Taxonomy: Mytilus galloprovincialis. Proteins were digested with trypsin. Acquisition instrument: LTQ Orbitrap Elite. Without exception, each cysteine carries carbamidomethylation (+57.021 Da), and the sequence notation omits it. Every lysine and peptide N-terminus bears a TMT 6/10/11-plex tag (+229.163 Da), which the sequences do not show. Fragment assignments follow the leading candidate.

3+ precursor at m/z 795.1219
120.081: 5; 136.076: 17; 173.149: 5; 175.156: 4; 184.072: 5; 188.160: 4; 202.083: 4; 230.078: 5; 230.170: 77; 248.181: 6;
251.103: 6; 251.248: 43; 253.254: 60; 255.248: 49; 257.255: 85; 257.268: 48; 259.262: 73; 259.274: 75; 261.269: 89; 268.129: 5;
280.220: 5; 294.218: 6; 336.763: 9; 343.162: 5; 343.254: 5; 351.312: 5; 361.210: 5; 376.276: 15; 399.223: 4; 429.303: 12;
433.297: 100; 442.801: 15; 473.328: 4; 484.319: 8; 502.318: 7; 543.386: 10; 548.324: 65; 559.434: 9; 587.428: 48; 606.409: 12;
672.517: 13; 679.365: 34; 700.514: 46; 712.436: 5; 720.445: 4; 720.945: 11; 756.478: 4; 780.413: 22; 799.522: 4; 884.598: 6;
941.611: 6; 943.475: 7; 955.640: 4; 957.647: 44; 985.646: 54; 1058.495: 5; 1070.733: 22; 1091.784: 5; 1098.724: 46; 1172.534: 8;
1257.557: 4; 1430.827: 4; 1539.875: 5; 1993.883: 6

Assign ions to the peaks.
433.297 (y2); 230.170 (whole tag); 548.324 (y3); 985.646 (b5); 587.428 (b1); 1098.724 (b6); 700.514 (b2); 957.647 (a5); 679.365 (y4); 1070.733 (a6); 780.413 (y5); 136.076 (imm(Y)); 376.276 (y1); 442.801 (b4++); 672.517 (a2); 606.409 (b7++); 720.945 (b9++); 559.434 (a1); 484.319 (b5-H2O++); 1172.534 (y8); 943.475 (y6); 884.598 (b4); 294.218 (b1++); 712.436 (b9-NH3++); 1058.495 (y7); 343.162 (int LND); 399.223 (int IPST)

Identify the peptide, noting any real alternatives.
1) KIPSTLLNDYTMN[+0.9840]GK, very strong

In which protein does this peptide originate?
Uncharacterized protein (MGAL_10B042173, A0A8B6DN24), residues 113 to 127.